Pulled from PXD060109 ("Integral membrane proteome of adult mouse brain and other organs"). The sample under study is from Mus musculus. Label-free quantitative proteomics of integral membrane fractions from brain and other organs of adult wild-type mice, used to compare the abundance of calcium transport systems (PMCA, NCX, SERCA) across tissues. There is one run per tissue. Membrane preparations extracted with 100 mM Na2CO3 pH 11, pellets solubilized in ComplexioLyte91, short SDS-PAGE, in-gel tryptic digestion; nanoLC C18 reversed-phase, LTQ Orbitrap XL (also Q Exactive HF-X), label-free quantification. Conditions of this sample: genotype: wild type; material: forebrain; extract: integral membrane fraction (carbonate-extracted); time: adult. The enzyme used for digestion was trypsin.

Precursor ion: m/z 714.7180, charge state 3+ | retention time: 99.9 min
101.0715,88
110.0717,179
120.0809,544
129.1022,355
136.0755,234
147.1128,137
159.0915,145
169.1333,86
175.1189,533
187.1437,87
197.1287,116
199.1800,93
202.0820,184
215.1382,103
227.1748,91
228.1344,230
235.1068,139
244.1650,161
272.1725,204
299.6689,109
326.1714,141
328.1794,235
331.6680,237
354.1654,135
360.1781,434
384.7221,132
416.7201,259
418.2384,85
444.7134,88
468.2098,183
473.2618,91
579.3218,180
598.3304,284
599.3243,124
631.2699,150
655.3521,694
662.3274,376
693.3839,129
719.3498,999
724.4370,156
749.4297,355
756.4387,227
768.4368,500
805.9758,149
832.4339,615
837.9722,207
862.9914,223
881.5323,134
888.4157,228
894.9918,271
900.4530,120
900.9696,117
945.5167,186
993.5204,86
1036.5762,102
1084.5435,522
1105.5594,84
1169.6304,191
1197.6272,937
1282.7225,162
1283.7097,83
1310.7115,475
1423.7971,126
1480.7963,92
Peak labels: y1+ at 175.1189; y3+ at 418.2384; y5+ at 662.3274; y5++ at 331.6680; y6+ at 719.3498; y6++ at 360.1781; y7+ at 832.4339; y7++ at 416.7201; y8+ at 945.5167; y8++ at 473.2618; y13++ at 756.4387; y14++ at 837.9722; y15++ at 894.9918; b3+ at 354.1654; b4+ at 468.2098; b5+ at 631.2699; b7+ at 888.4157; b7++ at 444.7134; b9+ at 1084.5435; b10+ at 1197.6272; b11+ at 1310.7115; b12+ at 1423.7971; y5-CH4SO+ at 598.3304; y5-CH4SO++ at 299.6689; y6-CH4SO+ at 655.3521; y6-CH4SO++ at 328.1794; y7-CH4SO+ at 768.4368; y7-CH4SO++ at 384.7221; y13-CH4SO++ at 724.4370; y14-CH4SO++ at 805.9758; y15-CH4SO++ at 862.9914; a3+ at 326.1714; a10+ at 1169.6304; p-CH4SO+++ at 693.3839; internal-PV-CO at 169.1333; internal-PV at 197.1287; internal-II-CO at 199.1800; internal-II at 227.1748; internal-IN at 228.1344; immonium Q at 101.0715; immonium Y at 136.0755
Ranked matches:
1. [Gln->pyro-Glu]-QEINYTRPVIILGPM[Oxidation]KDR | high, 99%
Calculated monoisotopic mass: 2141.1303 Da | Precursor error: +0.9 ppm | From protein: Disks large homolog 2 (Dlg2, Q91XM9) | Protein positions: 657-674 | Organism: Mus musculus | Neutral mass: 2141.132 Da